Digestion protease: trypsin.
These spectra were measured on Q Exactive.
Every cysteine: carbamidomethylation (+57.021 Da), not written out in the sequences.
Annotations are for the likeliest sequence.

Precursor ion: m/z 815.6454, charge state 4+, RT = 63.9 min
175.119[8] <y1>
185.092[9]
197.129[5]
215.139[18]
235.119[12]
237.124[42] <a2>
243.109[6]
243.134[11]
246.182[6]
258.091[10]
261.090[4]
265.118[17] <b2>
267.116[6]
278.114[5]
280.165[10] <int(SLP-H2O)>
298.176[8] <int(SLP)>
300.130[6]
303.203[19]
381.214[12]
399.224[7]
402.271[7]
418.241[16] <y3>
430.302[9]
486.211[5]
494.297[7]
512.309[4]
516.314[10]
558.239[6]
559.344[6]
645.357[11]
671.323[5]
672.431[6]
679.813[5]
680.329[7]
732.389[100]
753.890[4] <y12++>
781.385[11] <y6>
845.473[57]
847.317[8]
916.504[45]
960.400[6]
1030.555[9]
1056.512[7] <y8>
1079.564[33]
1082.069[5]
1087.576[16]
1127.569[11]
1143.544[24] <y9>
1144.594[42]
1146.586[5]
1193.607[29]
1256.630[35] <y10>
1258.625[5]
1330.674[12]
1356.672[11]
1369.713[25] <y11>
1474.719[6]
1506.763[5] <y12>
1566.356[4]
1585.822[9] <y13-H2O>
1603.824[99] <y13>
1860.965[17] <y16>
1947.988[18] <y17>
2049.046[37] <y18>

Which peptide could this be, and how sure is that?
TYMENQTTEITSGSLPHLLSFQTFDKDR, near certain, 99%
Apparently also in the isolation window: LEPSLTLGCGSWGGNAISENVGVK (3+, m/z 815.74): 243.134 [b2], 246.182 [y2], 303.203 [y3], 402.271 [y4], 516.314 [y5], 645.357 [y6], 732.389 [y7], 845.473 [y8], 1030.555 [y10], 1087.576 [y11], 1144.594 [y12], 1330.674 [y13]